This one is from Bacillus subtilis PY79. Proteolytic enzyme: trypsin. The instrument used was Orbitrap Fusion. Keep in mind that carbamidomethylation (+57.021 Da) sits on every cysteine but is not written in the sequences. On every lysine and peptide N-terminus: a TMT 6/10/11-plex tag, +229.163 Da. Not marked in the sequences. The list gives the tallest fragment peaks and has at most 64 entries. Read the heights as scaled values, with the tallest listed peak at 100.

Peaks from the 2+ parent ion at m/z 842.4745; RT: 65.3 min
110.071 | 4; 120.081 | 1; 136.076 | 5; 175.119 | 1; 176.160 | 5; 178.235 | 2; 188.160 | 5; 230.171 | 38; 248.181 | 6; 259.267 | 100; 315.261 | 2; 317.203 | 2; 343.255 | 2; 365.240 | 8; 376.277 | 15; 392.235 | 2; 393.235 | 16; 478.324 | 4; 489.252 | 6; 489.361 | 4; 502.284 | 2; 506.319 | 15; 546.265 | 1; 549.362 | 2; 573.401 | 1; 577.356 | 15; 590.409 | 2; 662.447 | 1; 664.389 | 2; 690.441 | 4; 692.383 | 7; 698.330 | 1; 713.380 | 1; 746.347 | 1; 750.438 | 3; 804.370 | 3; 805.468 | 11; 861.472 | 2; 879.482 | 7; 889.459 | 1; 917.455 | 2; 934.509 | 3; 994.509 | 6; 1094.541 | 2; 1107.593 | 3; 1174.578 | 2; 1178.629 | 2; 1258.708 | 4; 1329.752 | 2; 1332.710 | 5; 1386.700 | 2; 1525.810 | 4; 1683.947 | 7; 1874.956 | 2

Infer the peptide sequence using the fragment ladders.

The neutral mass calculated from the precursor m/z 842.4745 and charge 2+ is 1682.934 Da.

y ladder as read from the C-terminus, with water plus a proton (19.018) as the base:
y1 376.277: +357.259 = K(+229.16)
y2 489.361: +113.084 = L/I
y3 590.409: +101.048 = T
y4 750.438: +160.029 = C(+57.02)
y5 879.482: +129.044 = E
y6 994.509: +115.027 = maybe D
y7 1107.593: +113.084 = L/I
y8 1178.629: +71.036 = A
MH+ minus the last y ion: 505.31 = a gap, perhaps L/I + Y, after taking off the terminal +229.16

For the b series, read from the N-terminus and start from a proton (1.007):
b1 393.235: +392.228 = Y with the terminal +229.16
b2 506.319: +113.084 = L/I
b3 577.356: +71.037 = A
b4 690.441: +113.085 = L/I
b5 805.468: +115.027 = maybe D
b6 934.509: +129.041 = E
b7 1094.541: +160.032 = C(+57.02)
Subtracting water and the last b ion from MH+: 571.39 = a stretch of undetermined residues

That gives YLAL(115.027 Da)ECTLK; these steps do not settle the rest. L = Leu or Ile.

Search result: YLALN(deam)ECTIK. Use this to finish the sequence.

N(deam) accounts for the 115.027 gap (calc. 115.027).
The whole peptide comes to 1682.932 Da, against 1682.934 measured.

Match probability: 0.99
Labelled peaks: imm Y (136.076); tag ion (230.171); a(1) (365.240); y(1) (376.277); b(1) (393.235); a(2) (478.324); y(2) (489.361); b(2) (506.319); a(3) (549.362); b(3) (577.356); y(3) (590.409); a(4) (662.447); b(4) (690.441); y(4) (750.438); b(5) (805.468); y(5)-H2O (861.472); y(5) (879.482); b(6) (934.509); y(6) (994.509); b(7) (1094.541); y(7) (1107.593); y(8) (1178.629); precursor (1683.947)